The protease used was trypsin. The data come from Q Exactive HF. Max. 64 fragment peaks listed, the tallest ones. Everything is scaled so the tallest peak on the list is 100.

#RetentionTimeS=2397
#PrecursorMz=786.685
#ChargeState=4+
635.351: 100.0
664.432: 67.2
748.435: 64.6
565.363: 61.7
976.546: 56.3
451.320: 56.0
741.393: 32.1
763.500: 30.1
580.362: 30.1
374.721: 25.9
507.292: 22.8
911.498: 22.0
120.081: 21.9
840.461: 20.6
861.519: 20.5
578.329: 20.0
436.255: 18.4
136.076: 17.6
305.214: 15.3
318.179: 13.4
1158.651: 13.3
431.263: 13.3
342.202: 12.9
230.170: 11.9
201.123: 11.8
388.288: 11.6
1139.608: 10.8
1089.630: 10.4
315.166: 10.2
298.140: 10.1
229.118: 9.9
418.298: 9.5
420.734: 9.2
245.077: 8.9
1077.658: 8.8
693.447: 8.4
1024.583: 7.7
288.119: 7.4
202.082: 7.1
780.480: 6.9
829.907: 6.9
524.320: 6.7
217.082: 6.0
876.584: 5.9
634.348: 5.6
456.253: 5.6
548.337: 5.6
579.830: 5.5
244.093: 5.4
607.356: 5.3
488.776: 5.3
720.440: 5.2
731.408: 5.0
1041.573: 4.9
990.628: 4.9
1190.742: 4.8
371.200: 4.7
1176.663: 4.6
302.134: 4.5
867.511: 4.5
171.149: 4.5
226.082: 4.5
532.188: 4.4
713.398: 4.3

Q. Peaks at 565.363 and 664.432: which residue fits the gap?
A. The spacing comes out at 99.069. That corresponds to valine (V), residue mass 99.068.

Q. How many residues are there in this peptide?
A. 23 residues.

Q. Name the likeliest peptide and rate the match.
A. [+304.2071]-MAQLLDLSVDESEAFLSNLVVNK[+304.2071]
Estimated probability: 99%
Other contenders: none

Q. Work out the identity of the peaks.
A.
451.320 y1
565.363 y2
664.432 y3
763.500 y4
876.584 y5
990.628 y6
1077.658 y7
1190.742 y8
436.255 b1
507.292 b2
635.351 b3
748.435 b4
861.519 b5
976.546 b6
1089.630 b7
1176.663 b8
548.337 y2-NH3
731.408 b4-NH3
1158.651 b8-H2O
607.356 a3
720.440 a4
201.123 internal LS
202.082 internal SN
217.082 internal ES
229.118 internal LD
245.077 internal DE
288.119 internal SEA
302.134 internal SVD
315.166 internal LSN
342.202 internal LLD
120.081 immonium F
305.214 intact tag

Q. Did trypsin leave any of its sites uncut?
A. Zero missed sites.

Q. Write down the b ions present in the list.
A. b1, b2, b3, b4, b5, b6, b7 and b8.